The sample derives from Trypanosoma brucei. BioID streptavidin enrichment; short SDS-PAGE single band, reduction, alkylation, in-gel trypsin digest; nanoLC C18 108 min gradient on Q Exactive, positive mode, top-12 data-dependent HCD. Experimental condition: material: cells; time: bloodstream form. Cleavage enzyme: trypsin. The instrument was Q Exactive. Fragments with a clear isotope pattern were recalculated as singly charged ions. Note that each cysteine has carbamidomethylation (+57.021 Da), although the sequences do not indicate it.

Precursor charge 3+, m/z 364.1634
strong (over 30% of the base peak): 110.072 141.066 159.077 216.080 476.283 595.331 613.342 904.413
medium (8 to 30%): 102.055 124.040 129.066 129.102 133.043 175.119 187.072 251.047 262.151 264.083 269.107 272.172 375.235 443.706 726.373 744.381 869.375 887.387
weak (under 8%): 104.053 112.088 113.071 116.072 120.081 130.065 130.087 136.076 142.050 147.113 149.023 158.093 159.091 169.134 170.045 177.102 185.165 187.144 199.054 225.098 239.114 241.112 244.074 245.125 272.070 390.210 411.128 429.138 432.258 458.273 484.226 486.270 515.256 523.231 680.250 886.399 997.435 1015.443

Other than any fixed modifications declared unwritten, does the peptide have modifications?
Modifications to report: none.

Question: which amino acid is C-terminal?
R = arginine.

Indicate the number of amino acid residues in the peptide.
9 residues.

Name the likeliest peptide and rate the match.
GECMHTLSR (prob. 0.99)

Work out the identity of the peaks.
102.055	E immonium
104.053	M immonium
110.072	H immonium
112.088	R-NH3 immonium
133.043	C(cam) immonium
158.093	y1-NH3
159.077	a2
175.119	y1
187.072	b2
239.114	int. HT
241.112	int. MH-CO
245.125	y2-NH3
262.151	y2
269.107	int. MH
375.235	y3
429.138	int. CMH
443.706	y7-H2O++
458.273	y4-H2O
476.283	y4
595.331	y5-H2O
613.342	y5
726.373	y6-H2O
744.381	y6
886.399	y7-H2O
887.387	y7-NH3
904.413	y7
1015.443	y8-H2O

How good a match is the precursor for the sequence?
m/z (calc) = 364.1638; error = -1.1 ppm.

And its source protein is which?
Small ribosomal subunit protein RACK1 (P69103), residues 140 to 148.